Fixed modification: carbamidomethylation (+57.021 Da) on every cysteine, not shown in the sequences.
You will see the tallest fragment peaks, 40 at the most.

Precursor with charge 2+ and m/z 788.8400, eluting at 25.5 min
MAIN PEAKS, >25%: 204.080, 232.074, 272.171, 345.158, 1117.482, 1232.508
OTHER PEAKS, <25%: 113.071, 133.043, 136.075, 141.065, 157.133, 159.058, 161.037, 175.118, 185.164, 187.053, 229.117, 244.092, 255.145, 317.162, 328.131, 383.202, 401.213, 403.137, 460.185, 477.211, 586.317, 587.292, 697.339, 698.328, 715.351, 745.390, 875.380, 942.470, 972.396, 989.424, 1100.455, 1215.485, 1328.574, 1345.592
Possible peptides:
- CALDQNCQWEPR [probable, 90%]
Elemental formula: C64H97N21O22S2
Theoretical neutral mass: 1575.6558 Da
Explained intensity: 88%
Bond coverage: 10 of 11
Protein: Attractin (ATRN, O75882)
Protein positions: 765-776
Observed mass: 1575.665 Da
Residues whose order the peaks leave open: C1-A2
Fragment assignments: a1 (133.043); y1 (175.118); a2 (204.080); LD internal (229.117); b2 (232.074); DQ internal (244.092); y2-NH3 (255.145); y2 (272.171); a3 (317.162); b3 (345.158); y3-H2O (383.202); y3 (401.213); QNC internal (403.137); b4 (460.185); y4 (587.292); y5-H2O (697.339); y5-NH3 (698.328); y5 (715.351); y6 (875.380); y7-NH3 (972.396); y7 (989.424); y8-NH3 (1100.455); y8 (1117.482); y9-NH3 (1215.485); y9 (1232.508); y10-NH3 (1328.574); y10 (1345.592)

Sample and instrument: The sample derives from Homo sapiens. The sample: material: urine; clinical group: healthy; extract: protein fraction (ultrafiltration retentate, digested); fraction: fraction 3-5; method: LC-MS/MS, Q Exactive. Method used for fragmentation: HCD.